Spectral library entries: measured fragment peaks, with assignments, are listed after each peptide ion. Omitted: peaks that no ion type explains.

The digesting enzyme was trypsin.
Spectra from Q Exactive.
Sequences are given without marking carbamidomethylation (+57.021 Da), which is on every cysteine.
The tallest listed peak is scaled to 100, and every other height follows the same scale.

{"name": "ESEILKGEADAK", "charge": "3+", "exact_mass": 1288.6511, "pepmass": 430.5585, "peaks": [[60.0452,3,"immonium S"],[84.0450,17,"immonium E-H2O"],[84.0813,37,"immonium K-NH3"],[86.0972,100,"immonium L/I"],[88.0398,3,"immonium D"],[101.1076,3,"immonium K"],[102.0556,22,"a1"],[129.1024,73,"y1-H2O"],[130.0865,17,"y1-NH3"],[147.1131,48,"y1"],[199.0716,3,"b2-H2O"],[200.1397,4,"y2-H2O"],[201.1241,2,"y2-NH3"],[217.0826,5,"b2"],[218.1504,25,"y2"],[359.6899,3,"y7(2+)"],[404.2145,5,"y4"],[590.2797,15,"y6"],[718.3724,4,"y7"]]}
Confidence in the match: 99%

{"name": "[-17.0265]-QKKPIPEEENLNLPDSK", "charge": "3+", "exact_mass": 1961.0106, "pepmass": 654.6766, "peaks": [[101.0707,3,"immonium Q"],[102.0552,15,"immonium E"],[129.1020,58,"y1-H2O"],[130.0858,9,"y1-NH3"],[147.1123,15,"y1"],[183.1485,17,"int PI-CO"],[185.0915,9,"int PD-CO"],[199.1068,24,"int PE-CO"],[200.1388,9,"int NL-CO"],[211.1429,7,"int PI"],[213.0868,15,"int PD"],[216.1334,8,"y2-H2O"],[222.1227,3,"b2-H2O"],[227.1026,26,"int PE"],[228.1338,13,"int NL"],[234.1437,69,"y2"],[240.1334,9,"b2"],[241.0800,7,"int EE-H2O"],[259.0910,4,"int EE"],[300.1192,11,"int PDS"],[339.2364,6,"int KPI"],[342.1755,4,"int NLN"],[349.1704,12,"y3"],[350.2172,13,"b3-H2O"],[356.1434,18,"int PEE"],[368.2286,9,"b3"],[428.2122,13,"y4-H2O"],[446.2246,100,"y4"],[485.1849,7,"int PEEE"],[550.3696,13,"a5"],[559.3079,14,"y5"],[560.3573,7,"b5-H2O"],[578.3647,41,"b5"],[599.2278,9,"int PEEEN"],[656.3231,3,"y6-NH3"],[673.3479,28,"y6"],[684.3208,3,"y12-NH3(2+)"],[786.4331,10,"y7"],[900.4787,3,"y8"],[933.5084,4,"b8"]]}
Confidence in the match: 99%